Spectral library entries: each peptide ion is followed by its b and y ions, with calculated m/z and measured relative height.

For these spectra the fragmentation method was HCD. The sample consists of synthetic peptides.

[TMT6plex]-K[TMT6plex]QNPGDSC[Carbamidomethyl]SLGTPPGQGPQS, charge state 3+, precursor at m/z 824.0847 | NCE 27
852.443:100 b12++;
767.368:50 y8;
1042.036:18 b16++;
801.919:16 b11++;
388.183:12 y4;
331.161:11 y3;
773.408:11 b10++;
1070.547:10 b17++;
549.819:8 b6++;
716.866:5 b9++;
670.315:4 y7;
900.969:3 b13++;
978.006:3 b15++;
516.241:2 y5;
673.350:2 b8++;
829.530:2 b3;
1098.631:2 b6;
1703.879:2 b12;
415.268:1 b3++;
925.437:1 y10

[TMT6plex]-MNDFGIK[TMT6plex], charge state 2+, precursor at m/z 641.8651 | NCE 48
590.281:100 b3;
376.276:62 y1;
361.211:39 b1;
475.254:24 b2;
794.370:23 b5;
546.381:22 y3;
693.450:18 y4;
737.349:13 b4;
489.360:11 y2;
808.477:3 y5;
907.455:2 b6;
922.520:2 y6

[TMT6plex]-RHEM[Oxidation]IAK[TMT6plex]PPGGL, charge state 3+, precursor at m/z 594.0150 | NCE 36
440.250:100 y5;
343.198:20 y4;
670.897:19 b7++;
326.690:13 b3++;
797.508:11 y6;
868.545:8 y7;
386.271:7 b1;
400.208:7 b4++;
492.268:5 b6++;
262.169:4 b2++;
981.629:4 y8;
456.750:3 b5++;
132.102:2 y1;
652.373:2 b3;
799.408:2 b4;
983.529:2 b6;
189.123:1 y2;
523.330:1 b2

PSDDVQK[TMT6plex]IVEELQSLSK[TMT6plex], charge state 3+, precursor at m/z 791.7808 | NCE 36
376.276:100 y1;
663.424:23 y4;
500.269:20 b7++;
463.308:18 y2;
415.146:12 b4;
556.811:12 b8++;
576.392:10 y3;
1162.652:6 y8;
904.567:5 y6;
999.531:5 b7;
1033.609:5 y7;
606.345:4 b9++;
670.867:4 b10++;
1112.615:4 b8;
300.119:3 b3;
514.214:3 b5;
930.564:3 y12++;
1138.641:3 y16++;
1211.683:3 b9;
1261.720:3 y9;
185.092:2 b2;
642.273:2 b6;
866.535:2 y11++;
1095.125:2 y15++;
1340.726:2 b10;
1469.769:2 b11;
980.098:1 y13++;
1037.612:1 y14++

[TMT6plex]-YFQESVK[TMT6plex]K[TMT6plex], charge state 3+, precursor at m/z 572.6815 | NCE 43
376.276:100 y1;
540.302:78 b2;
460.321:43 y4++;
797.403:40 b4;
668.361:35 b3;
884.435:33 b5;
670.884:24 b7++;
983.504:17 b6;
367.270:14 y2++;
733.534:14 y2;
588.871:13 y6++;
524.842:11 y5++;
416.805:10 y3++;
919.634:8 y4;
662.405:7 y7++;
832.602:5 y3;
1048.677:4 y5

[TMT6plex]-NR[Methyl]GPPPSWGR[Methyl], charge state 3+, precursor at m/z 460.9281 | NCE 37
616.320:100 y5;
713.373:66 y6;
189.135:44 y1;
257.669:30 b2++;
286.179:29 b3++;
334.706:27 b4++;
475.274:25 b7++;
519.267:24 y4;
810.426:24 y7;
383.232:20 b5++;
357.190:16 y6++;
596.825:15 b9++;
867.447:15 y8;
344.213:13 b1;
405.716:12 y7++;
432.235:9 y3;
568.314:9 b8++;
308.664:6 y5++;
949.542:6 b7;
246.156:5 y2;
571.351:5 b3

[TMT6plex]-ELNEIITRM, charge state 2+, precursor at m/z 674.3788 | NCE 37
715.382:100 b4;
828.466:69 b5;
989.545:33 y8;
359.213:30 b1;
941.551:28 b6;
633.375:24 y5;
599.853:23 b8++;
586.340:21 b3;
876.461:18 y7;
472.297:13 b2;
1042.598:10 b7;
520.291:9 y4;
762.418:7 y6;
407.207:6 y3;
306.159:4 y2;
150.058:3 y1